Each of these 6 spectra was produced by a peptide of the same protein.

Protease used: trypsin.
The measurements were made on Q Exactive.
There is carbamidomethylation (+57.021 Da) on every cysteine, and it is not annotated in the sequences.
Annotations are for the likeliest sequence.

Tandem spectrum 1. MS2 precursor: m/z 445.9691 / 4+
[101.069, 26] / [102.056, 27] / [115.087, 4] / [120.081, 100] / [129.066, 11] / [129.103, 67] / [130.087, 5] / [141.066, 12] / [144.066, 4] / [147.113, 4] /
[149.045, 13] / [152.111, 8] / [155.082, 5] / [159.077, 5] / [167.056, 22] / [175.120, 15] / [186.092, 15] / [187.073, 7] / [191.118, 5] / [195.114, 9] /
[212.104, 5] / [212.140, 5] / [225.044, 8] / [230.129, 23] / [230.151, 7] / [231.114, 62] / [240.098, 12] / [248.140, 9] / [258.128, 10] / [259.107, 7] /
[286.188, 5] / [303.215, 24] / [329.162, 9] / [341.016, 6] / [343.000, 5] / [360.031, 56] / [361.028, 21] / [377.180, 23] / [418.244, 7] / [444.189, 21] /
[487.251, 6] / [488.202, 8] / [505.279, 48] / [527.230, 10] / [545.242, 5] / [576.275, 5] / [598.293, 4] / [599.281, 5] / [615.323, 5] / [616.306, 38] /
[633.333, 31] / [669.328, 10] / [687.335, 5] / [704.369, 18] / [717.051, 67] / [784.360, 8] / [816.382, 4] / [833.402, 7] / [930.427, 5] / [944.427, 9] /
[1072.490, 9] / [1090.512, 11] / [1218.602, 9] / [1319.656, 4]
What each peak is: y(1)+ +K 147.113 | y(2)+ +R 303.215 | y(2)++ 152.111 | y(3)+ +D 418.244 | y(4)+ +S 505.279 | y(5)+ +Q 633.333 | y(6)+ +A 704.369 | y(7)+ +E 833.402 | y(9)+ +EQ 1090.512 | y(10)+ +K 1218.602 | y(11)+ +T 1319.656 | y(1)-H2O+ 129.103 | y(1)-NH3+ 130.087 | y(2)-NH3+ 286.188 | y(5)-H2O+ 615.323 | y(5)-NH3+ 616.306 | y(6)-NH3+ 687.335 | y(7)-NH3+ 816.382 | b(2)-H2O+ 258.128 | b(2)-NH3+ 259.107 | b(3)-H2O+ 329.162 | b(4)-H2O+ 444.189 | b(5)-H2O+ 545.242 | b(8)-H2O+ 930.427 | a(1)+ 101.069 | a(2)+ 248.140 | int. AD-CO 159.077 | int. AD 187.073 | int. TK-H2O 212.140 | int. TK 230.151 | int. TKEQ 487.251 | imm(E) 102.056 | imm(F) 120.081
Peptide matches:
  QFADTKEQEAQSDRK (99%)

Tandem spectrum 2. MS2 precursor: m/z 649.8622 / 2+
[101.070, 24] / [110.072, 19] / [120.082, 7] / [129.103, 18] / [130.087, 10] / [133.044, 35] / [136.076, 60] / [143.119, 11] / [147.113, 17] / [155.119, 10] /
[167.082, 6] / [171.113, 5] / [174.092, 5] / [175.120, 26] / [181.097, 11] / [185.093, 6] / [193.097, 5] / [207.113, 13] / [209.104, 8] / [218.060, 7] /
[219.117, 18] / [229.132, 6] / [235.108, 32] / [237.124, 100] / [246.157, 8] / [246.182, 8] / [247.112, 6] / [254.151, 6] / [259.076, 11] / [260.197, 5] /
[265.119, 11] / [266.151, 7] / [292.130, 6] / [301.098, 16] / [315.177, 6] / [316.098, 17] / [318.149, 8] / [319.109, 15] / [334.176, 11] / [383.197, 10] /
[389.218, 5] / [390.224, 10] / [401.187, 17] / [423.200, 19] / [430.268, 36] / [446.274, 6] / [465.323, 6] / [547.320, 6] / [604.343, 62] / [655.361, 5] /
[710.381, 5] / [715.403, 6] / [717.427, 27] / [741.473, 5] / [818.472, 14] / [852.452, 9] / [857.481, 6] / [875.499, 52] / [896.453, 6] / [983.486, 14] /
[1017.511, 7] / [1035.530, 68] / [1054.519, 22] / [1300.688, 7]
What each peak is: y(1)+ +K 147.113 | y(2)+ +V 246.182 | y(4)+ +PS 430.268 | y(7)+ +AVD 715.403 | y(8)+ +H 852.452 | b(2)+ +YA 235.108 | b(3)+ +V 334.176 | b(6)+ +IHA 655.361 | y(1)-H2O+ 129.103 | y(1)-NH3+ 130.087 | b(10)-H2O+ 1035.530 | a(2)+ 207.113 | int. AVDP 383.197 | int. HAVD 423.200 | imm(H) 110.072 | imm(Y) 136.076
Peptide matches:
  YAVIHAVDPSVK (99%)
Probable second peptide in the scan: TYCGTIGTSIAR (2+, m/z 650.33): y(1)+ 175.120 | y(2)+ 246.157 | b(2)+ 265.119 | y(4)+ 446.274 | y(5)+ 547.320 | y(6)+ 604.343 | y(7)+ 717.427 | y(8)+ 818.472 | y(9)+ 875.499

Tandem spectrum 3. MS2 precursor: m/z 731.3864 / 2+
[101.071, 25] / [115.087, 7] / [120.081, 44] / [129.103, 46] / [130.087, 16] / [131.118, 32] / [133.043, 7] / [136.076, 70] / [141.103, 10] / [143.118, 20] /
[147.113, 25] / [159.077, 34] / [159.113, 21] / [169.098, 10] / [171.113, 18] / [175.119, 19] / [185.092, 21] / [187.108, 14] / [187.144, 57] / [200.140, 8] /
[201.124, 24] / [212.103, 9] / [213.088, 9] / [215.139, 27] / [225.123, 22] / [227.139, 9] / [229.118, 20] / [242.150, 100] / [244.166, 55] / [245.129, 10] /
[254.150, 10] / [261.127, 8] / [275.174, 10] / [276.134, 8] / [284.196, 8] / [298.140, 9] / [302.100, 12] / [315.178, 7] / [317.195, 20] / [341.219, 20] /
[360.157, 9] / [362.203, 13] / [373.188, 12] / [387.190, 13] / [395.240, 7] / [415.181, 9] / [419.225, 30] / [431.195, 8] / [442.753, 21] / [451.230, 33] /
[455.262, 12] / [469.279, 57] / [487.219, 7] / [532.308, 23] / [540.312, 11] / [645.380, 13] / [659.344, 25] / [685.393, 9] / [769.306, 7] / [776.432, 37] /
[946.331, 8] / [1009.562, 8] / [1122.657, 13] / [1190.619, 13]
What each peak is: y(1)+ +K 147.113 | y(3)+ +GA 275.174 | y(4)+ +S 362.203 | y(5)+ +G 419.225 | y(6)+ +I 532.308 | y(7)+ +I 645.380 | y(8)+ +M 776.432 | y(12)+ 1190.619 | b(2)+ +TG 159.077 | b(4)+ +LD 387.190 | y(1)-H2O+ 129.103 | y(1)-NH3+ 130.087 | y(2)-H2O+ 200.140 | y(2)-NH3+ 201.124 | b(3)-H2O+ 254.150 | a(3)+ 244.166 | int. IIG 284.196 | int. DAD 302.100 | int. DIM 360.157 | int. LDAD 415.181 | int. ADIM 431.195
Peptide matches:
  TGLDADIMIIGSGAK (99%)

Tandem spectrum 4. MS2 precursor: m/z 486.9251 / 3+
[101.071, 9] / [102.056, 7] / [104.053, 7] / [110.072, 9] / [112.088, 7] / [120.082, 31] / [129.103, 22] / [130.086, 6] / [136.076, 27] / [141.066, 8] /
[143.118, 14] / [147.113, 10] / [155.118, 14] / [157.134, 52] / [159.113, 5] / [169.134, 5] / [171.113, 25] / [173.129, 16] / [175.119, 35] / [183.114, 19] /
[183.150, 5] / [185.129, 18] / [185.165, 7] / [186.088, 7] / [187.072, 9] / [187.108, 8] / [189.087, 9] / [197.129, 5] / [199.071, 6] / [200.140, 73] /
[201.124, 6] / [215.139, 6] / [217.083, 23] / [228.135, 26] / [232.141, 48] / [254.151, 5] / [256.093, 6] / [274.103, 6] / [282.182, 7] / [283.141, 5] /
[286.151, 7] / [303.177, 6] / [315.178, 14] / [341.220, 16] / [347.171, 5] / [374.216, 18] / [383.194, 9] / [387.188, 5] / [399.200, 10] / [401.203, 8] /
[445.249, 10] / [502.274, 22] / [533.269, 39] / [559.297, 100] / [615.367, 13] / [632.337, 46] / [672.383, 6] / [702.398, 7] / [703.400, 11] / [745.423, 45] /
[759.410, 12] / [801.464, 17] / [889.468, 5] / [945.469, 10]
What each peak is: y(1)+ +R 175.119 | y(2)+ +Q 303.177 | y(3)+ +A 374.216 | y(4)+ +A 445.249 | y(5)+ +G 502.274 | y(6)+ +G 559.297 | y(7)+ +L 672.383 | y(8)+ +S 759.410 | y(10)+ +GE 945.469 | b(2)+ +AI 185.129 | b(4)+ +SE 401.203 | y(2)-NH3+ 286.151 | b(3)-H2O+ 254.151 | b(4)-H2O+ 383.194 | a(2)+ 157.134 | int. GGA 186.088 | int. LGG 228.135 | int. GES-H2O 256.093 | int. GES 274.103 | int. SEIG 387.188 | imm(Q) 101.071 | imm(E) 102.056 | imm(R-NH3) 112.088
Peptide matches:
  AISEIGESLGGAAQR (99%)

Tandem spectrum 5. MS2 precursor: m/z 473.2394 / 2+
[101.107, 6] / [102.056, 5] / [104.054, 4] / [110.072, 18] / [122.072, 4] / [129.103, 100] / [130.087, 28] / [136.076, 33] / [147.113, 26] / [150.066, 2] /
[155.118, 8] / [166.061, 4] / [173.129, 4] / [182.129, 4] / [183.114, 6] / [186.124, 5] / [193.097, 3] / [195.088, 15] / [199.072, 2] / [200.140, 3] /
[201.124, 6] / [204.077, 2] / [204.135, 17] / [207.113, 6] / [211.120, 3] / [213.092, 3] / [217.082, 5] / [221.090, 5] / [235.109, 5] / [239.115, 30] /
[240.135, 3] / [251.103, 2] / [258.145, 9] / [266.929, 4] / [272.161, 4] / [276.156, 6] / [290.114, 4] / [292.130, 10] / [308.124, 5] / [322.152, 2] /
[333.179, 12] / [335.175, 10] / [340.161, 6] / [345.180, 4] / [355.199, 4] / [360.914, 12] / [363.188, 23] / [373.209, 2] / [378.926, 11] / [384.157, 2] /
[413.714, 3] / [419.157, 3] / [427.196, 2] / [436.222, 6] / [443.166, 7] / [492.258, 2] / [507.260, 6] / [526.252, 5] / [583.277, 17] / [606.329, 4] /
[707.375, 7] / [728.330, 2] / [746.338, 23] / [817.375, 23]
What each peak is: y(1)+ +K 147.113 | y(2)+ +E 276.156 | y(3)+ +S 363.188 | y(4)+ +Y 526.252 | y(6)+ +YG 746.338 | y(7)+ +A 817.375 | b(2)+ +KA 200.140 | y(1)-H2O+ 129.103 | y(1)-NH3+ 130.087 | y(2)-H2O+ 258.145 | y(3)-H2O+ 345.180 | y(6)-H2O+ 728.330 | b(2)-H2O+ 182.129 | b(2)-NH3+ 183.114 | a(1)+ 101.107 | int. GYS-H2O 290.114 | int. AYG 292.130 | int. GYS 308.124 | int. YGY 384.157 | imm(E) 102.056 | imm(Y) 136.076
Peptide matches:
  KAYGYSEK (99%)

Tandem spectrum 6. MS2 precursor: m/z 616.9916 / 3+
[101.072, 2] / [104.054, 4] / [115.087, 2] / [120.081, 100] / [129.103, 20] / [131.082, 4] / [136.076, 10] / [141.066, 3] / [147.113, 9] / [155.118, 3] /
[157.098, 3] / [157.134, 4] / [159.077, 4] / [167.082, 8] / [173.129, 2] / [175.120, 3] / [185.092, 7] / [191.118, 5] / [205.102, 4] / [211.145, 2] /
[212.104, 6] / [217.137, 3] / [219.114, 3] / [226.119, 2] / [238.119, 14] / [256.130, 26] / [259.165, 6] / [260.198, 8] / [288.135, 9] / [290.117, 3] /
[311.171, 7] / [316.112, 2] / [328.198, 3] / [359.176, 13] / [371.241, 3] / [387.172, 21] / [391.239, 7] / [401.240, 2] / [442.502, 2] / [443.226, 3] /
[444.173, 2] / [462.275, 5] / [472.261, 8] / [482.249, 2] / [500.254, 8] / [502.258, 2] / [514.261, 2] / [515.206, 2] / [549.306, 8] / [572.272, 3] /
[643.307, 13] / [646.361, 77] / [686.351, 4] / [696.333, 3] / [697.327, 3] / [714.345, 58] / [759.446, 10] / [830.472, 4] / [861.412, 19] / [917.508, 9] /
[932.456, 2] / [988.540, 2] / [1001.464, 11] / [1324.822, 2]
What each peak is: y(1)+ +K 147.113 | y(2)+ +L 260.198 | y(3)+ +M 391.239 | y(4)+ +A 462.275 | y(5)+ +S 549.306 | y(6)+ +P 646.361 | y(7)+ +L 759.446 | y(9)+ +SA 917.508 | b(3)+ +KAQ 328.198 | b(4)+ +D 443.226 | b(5)+ +E 572.272 | b(6)+ +A 643.307 | b(7)+ +A 714.345 | b(8)+ +F 861.412 | b(9)+ +A 932.456 | y(1)-H2O+ 129.103 | b(3)-NH3+ 311.171 | b(7)-H2O+ 696.333 | b(10)-H2O+ 1001.464 | a(7)+ 686.351 | int. AS-CO 131.082 | int. AS-H2O 141.066 | int. PS-CO 157.098 | int. AS 159.077 | int. PS-H2O 167.082 | int. PS 185.092 | int. AF-CO 191.118 | int. LP 211.145 | int. AF 219.114 | int. PSA-H2O 238.119 | int. PSA 256.130 | int. SAM 290.117 | int. PSAM 387.172 | int. AQDE 444.173 | int. PSAML 500.254 | imm(Q) 101.072 | imm(M) 104.054 | imm(F) 120.081
Peptide matches:
  KAQDEAAFASALPSAMLK (99%)

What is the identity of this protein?
P83100 family protein (HMPREF9195_00864, A0AA87NV34, Treponema medium).

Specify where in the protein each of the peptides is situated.
AISEIGESLGGAAQR (53-67), YAVIHAVDPSVK (76-87), TGLDADIMIIGSGAK (88-102), KAYGYSEK (119-126), QFADTKEQEAQSDRK (391-405), KAQDEAAFASALPSAMLK (423-440).

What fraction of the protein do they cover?
83 of 592 residues; coverage 14%.